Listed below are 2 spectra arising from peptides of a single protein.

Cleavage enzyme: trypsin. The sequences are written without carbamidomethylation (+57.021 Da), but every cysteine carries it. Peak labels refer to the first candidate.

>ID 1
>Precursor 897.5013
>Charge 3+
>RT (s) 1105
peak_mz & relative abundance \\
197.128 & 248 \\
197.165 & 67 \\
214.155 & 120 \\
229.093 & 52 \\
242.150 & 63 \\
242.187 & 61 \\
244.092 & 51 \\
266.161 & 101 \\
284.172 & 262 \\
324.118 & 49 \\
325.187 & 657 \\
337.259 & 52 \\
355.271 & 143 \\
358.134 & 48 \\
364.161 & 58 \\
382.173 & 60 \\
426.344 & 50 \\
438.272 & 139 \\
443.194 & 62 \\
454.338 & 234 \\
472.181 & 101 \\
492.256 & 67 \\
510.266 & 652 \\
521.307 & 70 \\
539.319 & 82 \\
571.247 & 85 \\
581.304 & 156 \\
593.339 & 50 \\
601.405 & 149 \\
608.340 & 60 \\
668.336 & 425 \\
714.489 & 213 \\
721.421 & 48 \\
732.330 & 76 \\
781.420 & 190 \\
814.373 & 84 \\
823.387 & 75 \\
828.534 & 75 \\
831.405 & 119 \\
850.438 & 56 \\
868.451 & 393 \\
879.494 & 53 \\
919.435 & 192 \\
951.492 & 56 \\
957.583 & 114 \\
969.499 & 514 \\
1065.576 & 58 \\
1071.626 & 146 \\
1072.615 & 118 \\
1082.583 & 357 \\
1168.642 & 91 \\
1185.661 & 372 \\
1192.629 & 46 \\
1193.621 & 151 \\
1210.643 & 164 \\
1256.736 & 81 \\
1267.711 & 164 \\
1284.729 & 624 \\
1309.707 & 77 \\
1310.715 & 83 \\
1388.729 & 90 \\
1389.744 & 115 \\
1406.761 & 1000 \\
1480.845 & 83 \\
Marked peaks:
| m/z | ion |
|---|---|
| 284.172 | y2 |
| 510.266 | y4 |
| 581.304 | y5 |
| 668.336 | y6 |
| 781.420 | y7 |
| 868.451 | y8 |
| 969.499 | y9 |
| 1082.583 | y10 |
| 1210.643 | y11 |
| 1309.707 | y12 |
| 1406.761 | y13 |
| 242.187 | b2 |
| 355.271 | b3 |
| 454.338 | b4 |
| 601.405 | b5 |
| 714.489 | b6 |
| 828.534 | b7 |
| 957.583 | b8 |
| 1071.626 | b9 |
| 1185.661 | b10 |
| 593.339 | b10++ |
| 1284.729 | b11 |
| 1480.845 | b13 |
| 266.161 | y2-H2O |
| 492.256 | y4-H2O |
| 850.438 | y8-H2O |
| 951.492 | y9-H2O |
| 1192.629 | y11-H2O |
| 1193.621 | y11-NH3 |
| 1389.744 | y13-NH3 |
| 337.259 | b3-H2O |
| 1267.711 | b11-NH3 |
| 426.344 | a4 |
| 1256.736 | a11 |
| 197.128 | int(VP) |
| 214.155 | int(QL-CO) |
| 229.093 | int(NN) |
| 242.150 | int(QL) |
| 244.092 | int(NE) |
| 325.187 | int(PVQ) |
| 358.134 | int(NEN) |
| 364.161 | int(PEH) |
| 438.272 | int(PVQL) |
| 472.181 | int(NENN) |
| 539.319 | int(PVQLT) |
| 1072.615 | b9 isotope |
| 1310.715 | y12 isotope |
Best match: KLIVFLNENNVPVQLTSISAPEHK
Match confidence: firm
Other candidates: none found

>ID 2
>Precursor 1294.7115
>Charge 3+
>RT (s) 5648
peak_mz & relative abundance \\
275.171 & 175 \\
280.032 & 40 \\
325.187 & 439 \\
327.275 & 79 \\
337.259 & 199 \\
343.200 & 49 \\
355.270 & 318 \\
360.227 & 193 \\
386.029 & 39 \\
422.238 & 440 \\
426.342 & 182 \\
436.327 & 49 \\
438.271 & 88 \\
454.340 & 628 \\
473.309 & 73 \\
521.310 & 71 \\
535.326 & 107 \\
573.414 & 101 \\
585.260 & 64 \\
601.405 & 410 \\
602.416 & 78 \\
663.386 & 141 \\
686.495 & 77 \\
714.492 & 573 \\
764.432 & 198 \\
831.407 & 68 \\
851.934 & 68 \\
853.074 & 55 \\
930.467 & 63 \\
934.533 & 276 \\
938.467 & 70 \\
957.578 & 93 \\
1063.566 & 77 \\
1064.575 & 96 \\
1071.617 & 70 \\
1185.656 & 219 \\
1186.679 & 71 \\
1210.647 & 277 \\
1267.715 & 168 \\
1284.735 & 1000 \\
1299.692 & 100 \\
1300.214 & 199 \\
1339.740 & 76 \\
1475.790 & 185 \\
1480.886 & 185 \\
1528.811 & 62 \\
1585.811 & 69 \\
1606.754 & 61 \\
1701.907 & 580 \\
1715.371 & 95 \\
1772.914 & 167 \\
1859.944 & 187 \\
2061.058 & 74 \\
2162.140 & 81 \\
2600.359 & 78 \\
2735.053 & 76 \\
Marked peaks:
| m/z | ion |
|---|---|
| 275.171 | y2 |
| 422.238 | y3 |
| 535.326 | y4 |
| 663.386 | y5 |
| 764.432 | y6 |
| 934.533 | y8 |
| 1063.566 | y9 |
| 1210.647 | y10 |
| 1475.790 | y12 |
| 1701.907 | y14 |
| 1772.914 | y15 |
| 1859.944 | y16 |
| 930.467 | y16++ |
| 1299.692 | y23++ |
| 355.270 | b3 |
| 454.340 | b4 |
| 601.405 | b5 |
| 714.492 | b6 |
| 957.578 | b8 |
| 1071.617 | b9 |
| 1185.656 | b10 |
| 1284.735 | b11 |
| 337.259 | b3-H2O |
| 436.327 | b4-H2O |
| 1267.715 | b11-NH3 |
| 327.275 | a3 |
| 426.342 | a4 |
| 573.414 | a5 |
| 686.495 | a6 |
| 325.187 | int(PVQ) |
| 343.200 | int(QLT) |
| 360.227 | int(IVF) |
| 438.271 | int(PVQL) |
| 473.309 | int(LIVF) |
| 602.416 | b5 isotope |
| 1064.575 | y9 isotope |
| 1186.679 | b10 isotope |
| 1300.214 | y23++ isotope |
Best match: KLIVFLNENNVPVQLTSISAPEHKFEGLTQIFQK
Match confidence: firm
Other candidates: none found

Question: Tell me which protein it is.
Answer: Bacterial non-heme ferritin (ftnA, P52093, Helicobacter pylori).

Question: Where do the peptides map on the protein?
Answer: KLIVFLNENNVPVQLTSISAPEHK (56-79), KLIVFLNENNVPVQLTSISAPEHKFEGLTQIFQK (56-89).

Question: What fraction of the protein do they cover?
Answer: A total of 34 of 167 residues (20%).